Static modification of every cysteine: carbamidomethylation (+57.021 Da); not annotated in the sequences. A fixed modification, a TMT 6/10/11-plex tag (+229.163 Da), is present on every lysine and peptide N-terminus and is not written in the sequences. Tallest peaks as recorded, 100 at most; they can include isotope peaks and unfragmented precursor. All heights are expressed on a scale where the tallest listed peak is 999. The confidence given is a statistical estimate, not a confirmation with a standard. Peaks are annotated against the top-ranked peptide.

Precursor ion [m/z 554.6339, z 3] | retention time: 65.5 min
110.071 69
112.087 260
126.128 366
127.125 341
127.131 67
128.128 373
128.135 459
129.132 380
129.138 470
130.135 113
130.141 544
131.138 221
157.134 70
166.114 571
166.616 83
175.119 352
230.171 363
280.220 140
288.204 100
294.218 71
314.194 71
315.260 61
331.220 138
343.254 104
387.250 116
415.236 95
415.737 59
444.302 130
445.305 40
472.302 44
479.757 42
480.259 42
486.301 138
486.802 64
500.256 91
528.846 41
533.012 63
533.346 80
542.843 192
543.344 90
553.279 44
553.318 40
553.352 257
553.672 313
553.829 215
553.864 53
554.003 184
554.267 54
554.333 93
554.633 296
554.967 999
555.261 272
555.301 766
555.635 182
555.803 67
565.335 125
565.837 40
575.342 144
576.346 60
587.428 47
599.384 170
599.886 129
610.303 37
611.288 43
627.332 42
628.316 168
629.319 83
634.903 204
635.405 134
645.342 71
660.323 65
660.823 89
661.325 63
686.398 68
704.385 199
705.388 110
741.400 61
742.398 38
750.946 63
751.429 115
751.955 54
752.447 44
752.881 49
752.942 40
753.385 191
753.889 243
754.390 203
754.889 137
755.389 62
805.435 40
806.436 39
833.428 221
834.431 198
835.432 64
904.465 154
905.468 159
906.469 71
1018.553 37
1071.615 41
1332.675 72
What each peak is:
m/z 112.087: R-NH3 immonium
m/z 126.128: reporter ion
m/z 127.125: reporter ion
m/z 127.131: reporter ion
m/z 128.128: reporter ion
m/z 128.135: reporter ion
m/z 129.132: reporter ion
m/z 129.138: reporter ion
m/z 130.135: reporter ion
m/z 130.141: reporter ion
m/z 131.138: reporter ion
m/z 166.114: y_2 2+
m/z 166.616: y_2 2+ iso1
m/z 175.119: y_1
m/z 230.171: tag ion
m/z 314.194: y_2-NH3
m/z 315.260: a_1
m/z 331.220: y_2
m/z 343.254: b_1
m/z 415.236: y_7 2+
m/z 415.737: y_7 2+ iso1
m/z 444.302: b_2
m/z 445.305: b_2 iso1
m/z 479.757: y_8 2+
m/z 480.259: y_8 2+ iso1
m/z 500.256: y_4-NH3
m/z 554.633: parent 3+
m/z 575.342: b_3
m/z 576.346: b_3 iso1
m/z 627.332: y_5-H2O
m/z 628.316: y_5-NH3
m/z 629.319: y_5-NH3 iso1
m/z 645.342: y_5
m/z 660.323: y_11 2+
m/z 660.823: y_11 2+ iso1
m/z 661.325: y_11 2+ iso2
m/z 704.385: b_4
m/z 705.388: b_4 iso1
m/z 741.400: y_6-NH3
m/z 742.398: y_6-NH3 iso1
m/z 805.435: a_5
m/z 806.436: a_5 iso1
m/z 833.428: b_5
m/z 834.431: b_5 iso1
m/z 835.432: b_5 iso2
m/z 904.465: b_6
m/z 905.468: b_6 iso1
m/z 906.469: b_6 iso2
Rank 1: ITMEEAIQADRR [secure]
Chemical formula: C66[13C]4H121N20[15N]O23S | Monoisotopic mass: 1660.8769 Da | Mass error: +1.8 ppm | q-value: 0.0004 | Source protein: Protein Thf1 (thf1, Q31MY4) | Species: Synechococcus elongatus

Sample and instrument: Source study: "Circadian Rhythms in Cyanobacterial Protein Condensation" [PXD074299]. Material from Synechococcus elongatus PCC 7942 = FACHB-805 was analysed. Conditions of this sample: strain: PCC 7942; time: dawn; extract: soluble supernatant fraction. Digestion protease: trypsin. Measured on Orbitrap Fusion Lumos (HCD).